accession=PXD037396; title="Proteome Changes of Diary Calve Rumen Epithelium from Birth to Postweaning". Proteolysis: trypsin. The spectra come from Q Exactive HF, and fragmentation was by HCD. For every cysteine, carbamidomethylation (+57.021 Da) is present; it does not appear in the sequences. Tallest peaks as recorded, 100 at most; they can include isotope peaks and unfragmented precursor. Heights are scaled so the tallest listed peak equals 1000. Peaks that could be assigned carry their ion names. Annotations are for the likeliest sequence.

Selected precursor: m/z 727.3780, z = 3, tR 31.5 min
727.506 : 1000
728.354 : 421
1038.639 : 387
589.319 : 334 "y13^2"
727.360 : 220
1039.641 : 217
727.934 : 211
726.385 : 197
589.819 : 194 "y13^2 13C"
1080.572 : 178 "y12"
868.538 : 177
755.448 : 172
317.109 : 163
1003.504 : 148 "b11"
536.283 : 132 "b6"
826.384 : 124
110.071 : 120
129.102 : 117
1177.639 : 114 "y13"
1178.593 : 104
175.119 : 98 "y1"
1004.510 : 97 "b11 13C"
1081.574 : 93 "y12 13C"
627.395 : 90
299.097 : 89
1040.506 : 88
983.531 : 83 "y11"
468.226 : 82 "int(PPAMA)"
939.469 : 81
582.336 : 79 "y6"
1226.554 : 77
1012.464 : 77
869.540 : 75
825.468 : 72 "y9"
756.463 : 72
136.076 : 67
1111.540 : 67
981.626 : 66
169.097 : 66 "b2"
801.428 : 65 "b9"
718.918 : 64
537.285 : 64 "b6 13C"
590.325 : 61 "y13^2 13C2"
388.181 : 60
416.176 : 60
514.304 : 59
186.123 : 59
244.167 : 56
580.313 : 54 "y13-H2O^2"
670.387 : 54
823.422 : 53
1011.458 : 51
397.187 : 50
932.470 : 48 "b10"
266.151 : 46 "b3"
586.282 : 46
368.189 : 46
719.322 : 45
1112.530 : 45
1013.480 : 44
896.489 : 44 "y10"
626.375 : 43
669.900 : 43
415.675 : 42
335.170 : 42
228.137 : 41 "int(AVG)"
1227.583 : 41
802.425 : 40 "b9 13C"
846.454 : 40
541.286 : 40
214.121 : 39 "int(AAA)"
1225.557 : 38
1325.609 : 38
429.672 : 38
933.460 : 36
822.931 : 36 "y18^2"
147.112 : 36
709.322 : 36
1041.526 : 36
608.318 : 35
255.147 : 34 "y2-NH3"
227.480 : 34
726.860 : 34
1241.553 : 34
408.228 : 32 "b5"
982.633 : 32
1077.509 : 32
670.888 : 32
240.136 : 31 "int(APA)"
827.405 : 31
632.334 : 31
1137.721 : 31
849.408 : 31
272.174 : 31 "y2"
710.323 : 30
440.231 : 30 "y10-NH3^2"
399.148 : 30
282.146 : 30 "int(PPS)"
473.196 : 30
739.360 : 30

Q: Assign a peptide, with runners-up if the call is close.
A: PAPAAQPPAMAPPSAVGSPAAAPR 0.99